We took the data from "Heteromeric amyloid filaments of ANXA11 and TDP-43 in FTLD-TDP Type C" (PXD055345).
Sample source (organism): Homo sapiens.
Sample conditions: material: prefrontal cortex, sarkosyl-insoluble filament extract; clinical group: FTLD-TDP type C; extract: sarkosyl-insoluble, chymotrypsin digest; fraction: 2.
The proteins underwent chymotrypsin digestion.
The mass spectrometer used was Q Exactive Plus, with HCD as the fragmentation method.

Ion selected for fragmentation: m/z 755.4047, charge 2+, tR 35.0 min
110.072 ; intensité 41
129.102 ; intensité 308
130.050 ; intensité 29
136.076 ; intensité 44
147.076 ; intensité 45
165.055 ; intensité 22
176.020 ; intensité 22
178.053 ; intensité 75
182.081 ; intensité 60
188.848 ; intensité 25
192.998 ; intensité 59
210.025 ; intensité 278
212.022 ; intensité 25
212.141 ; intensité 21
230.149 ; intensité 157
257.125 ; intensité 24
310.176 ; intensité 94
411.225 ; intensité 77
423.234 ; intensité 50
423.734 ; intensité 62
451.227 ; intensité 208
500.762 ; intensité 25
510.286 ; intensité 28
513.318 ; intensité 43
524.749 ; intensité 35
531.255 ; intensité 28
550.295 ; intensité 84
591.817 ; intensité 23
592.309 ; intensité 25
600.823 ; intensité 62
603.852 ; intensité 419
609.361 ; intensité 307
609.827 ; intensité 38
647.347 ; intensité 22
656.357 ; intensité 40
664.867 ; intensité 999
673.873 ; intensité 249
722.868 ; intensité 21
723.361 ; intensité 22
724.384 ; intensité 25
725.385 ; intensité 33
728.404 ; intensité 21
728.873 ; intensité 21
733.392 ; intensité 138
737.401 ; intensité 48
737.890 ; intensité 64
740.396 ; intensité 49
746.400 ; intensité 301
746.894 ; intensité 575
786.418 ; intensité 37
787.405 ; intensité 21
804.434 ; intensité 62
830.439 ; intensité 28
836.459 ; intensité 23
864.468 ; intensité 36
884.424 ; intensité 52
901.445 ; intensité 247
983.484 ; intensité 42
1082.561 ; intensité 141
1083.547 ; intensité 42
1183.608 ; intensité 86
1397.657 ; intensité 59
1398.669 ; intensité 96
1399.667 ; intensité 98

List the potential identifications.
1. SSEARVRDVVTKY (prob. 99%)

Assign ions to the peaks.
136.076 imm. Y, 147.076 a2, 182.081 y1, 212.141 internal-TK-H2O, 230.149 internal-TK, 310.176 y2, 411.225 y3, 451.227 b8^2+, 500.762 b9^2+, 531.255 b5, 550.295 b10^2+, 591.817 b11-H2O^2+, 592.309 b11-NH3^2+, 600.823 b11^2+, 603.852 y10^2+, 609.361 y5, 656.357 b12-NH3^2+, 664.867 b12^2+, 724.384 y6, 746.400 prec-H2O^2+, 746.894 prec-NH3^2+, 786.418 b7, 884.424 b8-NH3, 901.445 b8, 983.484 b9-NH3, 1082.561 b10-NH3, 1183.608 b11-NH3

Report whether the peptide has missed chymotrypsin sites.
Zero.

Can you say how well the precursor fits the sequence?
Theory gives m/z 755.4046; the error is then +0.1 ppm.

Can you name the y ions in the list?
y1, y2, y3, y5, y6 and y10.

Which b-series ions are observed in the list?
b5, b7, b8, b9, b10, b11 and b12.